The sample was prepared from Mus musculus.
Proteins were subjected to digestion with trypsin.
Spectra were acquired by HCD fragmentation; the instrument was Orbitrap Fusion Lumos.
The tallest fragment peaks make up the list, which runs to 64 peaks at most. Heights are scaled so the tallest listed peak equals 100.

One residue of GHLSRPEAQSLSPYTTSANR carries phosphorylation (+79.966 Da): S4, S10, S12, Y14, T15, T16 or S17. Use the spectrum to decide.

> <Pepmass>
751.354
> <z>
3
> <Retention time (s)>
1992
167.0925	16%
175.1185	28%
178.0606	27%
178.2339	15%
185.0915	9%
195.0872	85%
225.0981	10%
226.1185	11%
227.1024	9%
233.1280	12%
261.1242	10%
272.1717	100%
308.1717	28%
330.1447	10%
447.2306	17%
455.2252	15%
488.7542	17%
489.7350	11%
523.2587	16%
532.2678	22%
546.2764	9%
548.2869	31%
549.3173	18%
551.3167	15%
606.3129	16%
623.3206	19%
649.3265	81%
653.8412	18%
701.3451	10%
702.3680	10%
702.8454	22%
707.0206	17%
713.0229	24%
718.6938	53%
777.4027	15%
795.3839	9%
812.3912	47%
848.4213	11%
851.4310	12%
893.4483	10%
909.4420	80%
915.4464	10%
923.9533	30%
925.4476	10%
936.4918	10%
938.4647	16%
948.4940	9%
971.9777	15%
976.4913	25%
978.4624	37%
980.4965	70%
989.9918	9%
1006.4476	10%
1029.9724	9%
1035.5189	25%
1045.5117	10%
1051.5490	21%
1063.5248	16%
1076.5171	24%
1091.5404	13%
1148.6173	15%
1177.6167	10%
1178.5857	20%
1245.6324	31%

The observation of b10++ at 532.2678 and b10 at 1063.5248 is consistent with S12 and inconsistent with S10. Placement on S12 fits y8++ at 455.2252, y7 at 812.3912 and y8 at 909.4420; placement on Y14 does not. The fragment evidence, y6 at 649.3265, y7 at 812.3912 and y8 at 909.4420, agrees with S12 but not with T15. GHLSRPEAQSLS[+79.9663]PYTTSANR, with S12 as the site.

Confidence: 99%
Assigned peaks:
* 167.0925 = a2
* 175.1185 = y1
* 195.0872 = b2
* 227.1024 = internal-PE
* 233.1280 = internal-PY-CO
* 261.1242 = internal-PY
* 308.1717 = b3
* 447.2306 = y4
* 455.2252 = y8++
* 488.7542 = b9++
* 489.7350 = y9-H3PO4++
* 523.2587 = b10-H2O++
* 532.2678 = b10++
* 546.2764 = y10-H3PO4++
* 548.2869 = y5
* 623.3206 = b12-H3PO4++
* 649.3265 = y6
* 718.6938 = parent-H3PO4+++
* 777.4027 = b7
* 812.3912 = y7
* 909.4420 = y8
* 923.9533 = y17-H3PO4++
* 976.4913 = b9
* 978.4624 = y9-H3PO4
* 980.4965 = y18-H3PO4++
* 1045.5117 = b10-H2O
* 1063.5248 = b10
* 1091.5404 = y10-H3PO4
* 1178.5857 = y11-H3PO4
* 1245.6324 = b12-H3PO4